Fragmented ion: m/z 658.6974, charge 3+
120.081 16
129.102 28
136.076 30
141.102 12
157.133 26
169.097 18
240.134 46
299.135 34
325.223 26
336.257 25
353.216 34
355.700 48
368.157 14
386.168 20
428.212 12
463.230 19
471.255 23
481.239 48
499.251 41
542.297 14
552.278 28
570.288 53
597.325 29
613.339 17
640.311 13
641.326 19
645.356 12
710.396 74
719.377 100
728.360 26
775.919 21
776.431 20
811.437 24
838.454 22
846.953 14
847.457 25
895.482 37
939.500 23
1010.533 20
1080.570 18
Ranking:
1. AIPAALPSDKATGAPGAGPGVR [0.99]
Calculated monoisotopic mass: 1973.0694 Da | Mass error: +0.5 ppm | Share of listed intensity explained: 59% | Bonds covered: 11 of 21 | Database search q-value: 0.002 | From protein: Sterol 26-hydroxylase, mitochondrial (CYP27A1, Q02318) | Location: 30-51 | Organism: Homo sapiens | Observed mass: 1973.070 Da
Matched peaks: 141.102 int PA-CO; 157.133 a(2); 169.097 int PA; 240.134 int PAA; 325.223 a(4); 353.216 b(4); 355.700 y(8)++; 428.212 int PSDK; 499.251 int PSDKA; 597.325 b(13)++; 613.339 y(7); 710.396 y(8); 719.377 y(16)++; 775.919 y(17)++; 811.437 y(18)++; 838.454 y(10); 846.953 y(19)++; 847.457 y(19)++ M+1; 895.482 y(20)++; 939.500 y(11); 1010.533 y(12)

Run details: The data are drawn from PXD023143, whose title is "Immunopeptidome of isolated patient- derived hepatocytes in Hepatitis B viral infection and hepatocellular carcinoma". The sample comes from Homo sapiens. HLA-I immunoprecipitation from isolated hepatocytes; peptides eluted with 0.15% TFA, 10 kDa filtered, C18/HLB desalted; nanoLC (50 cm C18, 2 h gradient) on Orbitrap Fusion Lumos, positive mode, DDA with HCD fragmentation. Experimental condition: extract: HLA-I bound peptides (immunoprecipitation). Which protease was used? None; the peptides were measured undigested. Note that the data were acquired on Orbitrap Fusion Lumos with HCD fragmentation.